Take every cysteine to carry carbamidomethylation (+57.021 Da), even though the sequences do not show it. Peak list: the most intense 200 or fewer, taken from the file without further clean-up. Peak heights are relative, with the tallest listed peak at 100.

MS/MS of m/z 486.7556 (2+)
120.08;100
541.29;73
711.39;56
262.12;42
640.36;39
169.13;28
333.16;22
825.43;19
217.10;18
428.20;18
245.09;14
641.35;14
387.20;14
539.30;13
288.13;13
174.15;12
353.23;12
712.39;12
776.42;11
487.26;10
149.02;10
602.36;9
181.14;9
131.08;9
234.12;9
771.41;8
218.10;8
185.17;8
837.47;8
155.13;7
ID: FNAVLCSR(+6), 99%
Mods: a heavy SILAC label on R8
Monoisotopic mass: 971.4954 Da
Precursor mass error: +1.3 ppm
Matched intensity: 66%
Bonds covered: 6 of 7
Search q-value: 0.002
Source protein: Annexin A11 (ANXA11, P50995)
Residues: 379-386
Species: Homo sapiens
Measured neutral mass: 971.497 Da
Residues whose order the peaks leave open: C6-S7
Labelled peaks:
- 120.08: immonium F
- 181.14: y1
- 234.12: a2
- 245.09: b2-NH3
- 262.12: b2
- 333.16: b3
- 428.20: y3
- 541.29: y4
- 640.36: y5
- 711.39: y6
- 712.39: y6 iso1
- 825.43: y7

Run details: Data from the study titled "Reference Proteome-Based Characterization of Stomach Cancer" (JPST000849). Sample organism: Homo sapiens. Gastric cancer cell lysates mixed with a heavy SILAC-labelled reference proteome, digested, peptides fractionated, and fractions analysed by LC-MS/MS on a Q Exactive. Sample conditions: strain: SNU-5; material: cells; health: stomach cancer; fraction: fraction 7. Peptides were generated by digestion with trypsin. The fragmentation method was HCD, and the measurements were made on Q Exactive.